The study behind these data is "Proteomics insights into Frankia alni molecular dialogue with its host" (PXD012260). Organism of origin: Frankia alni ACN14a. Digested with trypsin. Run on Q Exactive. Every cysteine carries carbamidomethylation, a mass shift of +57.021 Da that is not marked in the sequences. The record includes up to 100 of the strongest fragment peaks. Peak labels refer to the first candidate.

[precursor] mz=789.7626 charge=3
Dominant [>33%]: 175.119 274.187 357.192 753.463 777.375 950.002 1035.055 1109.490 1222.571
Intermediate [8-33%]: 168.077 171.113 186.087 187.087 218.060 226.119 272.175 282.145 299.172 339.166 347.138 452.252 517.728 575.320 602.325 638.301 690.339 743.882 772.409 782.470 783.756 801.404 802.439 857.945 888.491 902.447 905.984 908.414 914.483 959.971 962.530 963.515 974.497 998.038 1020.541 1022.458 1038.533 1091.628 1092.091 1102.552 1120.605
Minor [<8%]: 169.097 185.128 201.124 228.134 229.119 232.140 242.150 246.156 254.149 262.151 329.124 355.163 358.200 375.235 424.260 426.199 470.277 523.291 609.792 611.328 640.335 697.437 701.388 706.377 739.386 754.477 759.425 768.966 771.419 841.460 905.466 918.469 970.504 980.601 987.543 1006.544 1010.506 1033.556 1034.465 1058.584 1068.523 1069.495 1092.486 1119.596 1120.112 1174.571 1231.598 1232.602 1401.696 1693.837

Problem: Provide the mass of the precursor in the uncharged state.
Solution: 2366.266 Da, where the mass equals 3 times (m/z − 1.00728).

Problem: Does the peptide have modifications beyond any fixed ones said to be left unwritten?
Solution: No, none to report.

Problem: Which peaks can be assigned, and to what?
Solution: y1 +R = 175.119, y2 +V = 274.187, y5 +NVD = 602.325, y6 +V = 701.388, y7 +T = 802.439, y9 +GD = 974.497, y11 +AE = 1174.571, y14^2+ +RGV = 743.882, y15^2+ +D = 801.404, y16^2+ +L = 857.945, y17^2+ +L = 914.483, y18^2+ +A = 950.002, y19^2+ +L = 1006.544, y20^2+ +G = 1035.055, y22^2+ +GI = 1120.112, b2 +QG = 186.087, b3 +I = 299.172, y4-H2O = 470.277, y17-H2O^2+ = 905.466, y19-NH3^2+ = 998.038, b2-H2O = 168.077, b3-NH3 = 282.145, b4-NH3 = 339.166, b5-NH3 = 452.252, b6-NH3 = 523.291, b21-H2O^2+ = 1038.533, parent-H2O^3+ = 783.756, int(GIG) = 228.134, int(GLA) = 242.150, y22^2+ isotope = 1120.605

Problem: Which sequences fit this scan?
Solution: QGIGLALLDRGVAEGDTVNVDVR [very strong]

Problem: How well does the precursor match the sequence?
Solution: Computed m/z 789.7591, giving +4.5 ppm error.

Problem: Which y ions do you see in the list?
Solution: y1, y2, y5, y6, y7, y9, y11, y14, y15, y16, y17, y18, y19, y20 and y22.

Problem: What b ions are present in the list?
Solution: b2 and b3.